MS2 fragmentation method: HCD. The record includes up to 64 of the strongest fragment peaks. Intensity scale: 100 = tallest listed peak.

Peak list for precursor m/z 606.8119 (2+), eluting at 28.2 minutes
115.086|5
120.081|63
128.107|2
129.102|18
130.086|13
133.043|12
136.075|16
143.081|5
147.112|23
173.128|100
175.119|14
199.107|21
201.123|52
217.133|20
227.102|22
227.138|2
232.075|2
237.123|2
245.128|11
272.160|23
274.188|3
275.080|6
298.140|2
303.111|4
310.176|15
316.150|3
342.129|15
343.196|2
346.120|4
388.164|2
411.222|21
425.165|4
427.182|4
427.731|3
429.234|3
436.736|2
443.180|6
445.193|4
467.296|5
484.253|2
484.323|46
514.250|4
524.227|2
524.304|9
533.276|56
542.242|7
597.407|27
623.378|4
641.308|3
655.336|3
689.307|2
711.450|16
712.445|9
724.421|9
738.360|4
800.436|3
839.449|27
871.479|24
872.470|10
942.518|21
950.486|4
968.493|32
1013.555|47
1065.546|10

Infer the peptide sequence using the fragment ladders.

Precursor neutral mass is 1211.609 Da (m/z 606.8119, charge state 2+).

y series, read from the C-terminus, starting from water plus a proton (19.018):
y1 147.112: +128.094 = K
y2 310.176: +163.064 = Y
y3 411.222: +101.046 = T
y4 524.304: +113.082 = L/I
y5 623.378: +99.074 = V
y6 724.421: +101.043 = T
y7 839.449: +115.028 = D
y8 968.493: +129.044 = E
y9 1065.546: +97.053 = P
The last y ion falls 147.07 short of MH+, which corresponds to F

b series from the N-terminal end, starting value H+ (1.007):
b2 245.128: +244.121 = a gap that could be F + P, or L/I + M
b(n) 689.307: +444.179 = residues not identified by this step

The assignment is FPEDTVITYK, and calculation gives its mass as 1211.607 Da. Caveat: nothing in these steps tells L from I.

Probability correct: 99%
Ions assigned: 120.081 -> imm F, 129.102 -> y1-H2O, 130.086 -> y1-NH3, 136.075 -> imm Y, 147.112 -> y1, 217.133 -> a2, 245.128 -> b2, 298.140 -> int. DTV-H2O, 310.176 -> y2, 316.150 -> int. DTV, 342.129 -> int. PED, 411.222 -> y3, 429.234 -> int. DTVI, 443.180 -> int. PEDT, 445.193 -> int. EDTV, 524.304 -> y4, 533.276 -> y9++, 542.242 -> int. PEDTV, 623.378 -> y5, 689.307 -> b6, 724.421 -> y6, 839.449 -> y7, 950.486 -> y8-H2O, 968.493 -> y8, 1065.546 -> y9